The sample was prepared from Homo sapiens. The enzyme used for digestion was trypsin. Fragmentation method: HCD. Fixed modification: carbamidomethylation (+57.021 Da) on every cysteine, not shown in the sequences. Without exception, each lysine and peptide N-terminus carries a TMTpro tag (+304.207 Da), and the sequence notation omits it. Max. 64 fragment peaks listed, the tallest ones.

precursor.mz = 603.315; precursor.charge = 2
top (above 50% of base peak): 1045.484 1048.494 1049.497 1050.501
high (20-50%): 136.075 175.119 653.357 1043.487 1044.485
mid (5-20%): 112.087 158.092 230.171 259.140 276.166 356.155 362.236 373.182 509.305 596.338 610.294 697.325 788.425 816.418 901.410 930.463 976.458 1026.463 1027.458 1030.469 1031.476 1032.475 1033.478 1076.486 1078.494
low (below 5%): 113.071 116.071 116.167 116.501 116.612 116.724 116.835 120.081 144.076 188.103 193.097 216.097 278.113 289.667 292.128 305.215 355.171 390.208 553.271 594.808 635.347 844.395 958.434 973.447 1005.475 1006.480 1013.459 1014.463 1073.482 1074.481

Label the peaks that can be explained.
| m/z | ion |
|---|---|
| 175.119 | y1 +R |
| 276.166 | y2 +T |
| 390.208 | y3 +N |
| 553.271 | y4 +Y |
| 610.294 | y5 +G |
| 697.325 | y6 +S |
| 844.395 | y7 +F |
| 362.236 | b1 +G |
| 509.305 | b2 +F |
| 596.338 | b3 +S |
| 653.357 | b4 +G |
| 816.418 | b5 +Y |
| 930.463 | b6 +N |
| 158.092 | y1-NH3 |
| 259.140 | y2-NH3 |
| 373.182 | y3-NH3 |
| 635.347 | b4-H2O |
| 788.425 | a5 |
| 594.808 | precursor-NH3++ |
| 292.128 | internal FSG |
| 112.087 | immonium R-NH3 |
| 120.081 | immonium F |
| 136.075 | immonium Y |
| 305.215 | cleaved tag |

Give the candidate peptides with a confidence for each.
GFSGYNTR
P(correct): 0.99

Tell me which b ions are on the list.
b1, b2, b3, b4, b5 and b6.

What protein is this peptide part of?
Isoamyl acetate-hydrolyzing esterase 1 homolog (IAH1, Q2TAA2), residues 53 to 60.

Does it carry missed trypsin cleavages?
Count: 0.

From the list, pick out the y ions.
y1, y2, y3, y4, y5, y6 and y7.